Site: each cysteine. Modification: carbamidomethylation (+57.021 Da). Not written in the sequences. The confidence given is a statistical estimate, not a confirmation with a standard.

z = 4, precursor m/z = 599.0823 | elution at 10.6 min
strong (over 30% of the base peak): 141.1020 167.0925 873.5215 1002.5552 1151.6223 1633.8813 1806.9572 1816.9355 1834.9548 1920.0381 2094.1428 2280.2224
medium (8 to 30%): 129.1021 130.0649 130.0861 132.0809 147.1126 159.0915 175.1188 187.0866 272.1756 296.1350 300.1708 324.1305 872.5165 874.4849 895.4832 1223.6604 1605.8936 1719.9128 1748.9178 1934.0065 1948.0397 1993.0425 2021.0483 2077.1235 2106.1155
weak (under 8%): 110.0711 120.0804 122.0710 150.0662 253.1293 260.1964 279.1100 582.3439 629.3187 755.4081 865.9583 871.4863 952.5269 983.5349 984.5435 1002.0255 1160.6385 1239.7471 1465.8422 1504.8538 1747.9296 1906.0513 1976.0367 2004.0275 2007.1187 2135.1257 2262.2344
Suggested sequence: LWSTFHRPELVRPALENSLK (good, 90%)
Molecular formula: C110H173N31O29
Monoisotopic mass: 2392.3015 Da
Share of listed intensity explained: 30%
Backbone bonds with an ion: 9 of 19
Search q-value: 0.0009
Residues the ladder does not order: F5-R7, P8-E9, L10-R12, P13-S18
Fragment ions: 147.1126 = y1 | 260.1964 = y2 | 871.4863 = y8 | 1239.7471 = y11 | 1465.8422 = y13 | 1906.0513 = y16 | 2007.1187 = y17 | 2094.1428 = y18 | 2280.2224 = y19 | 300.1708 = b2 | 129.1021 = y1-H2O | 130.0861 = y1-NH3 | 2077.1235 = y18-NH3 | 272.1756 = a2 | 110.0711 = Imm-H | 120.0804 = Imm-F | 159.0915 = Imm-W

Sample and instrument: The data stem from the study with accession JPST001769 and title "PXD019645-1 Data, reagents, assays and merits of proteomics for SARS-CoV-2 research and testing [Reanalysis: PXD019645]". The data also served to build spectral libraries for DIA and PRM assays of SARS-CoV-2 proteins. Digestion was done with trypsin. These spectra were measured on Orbitrap Fusion Lumos.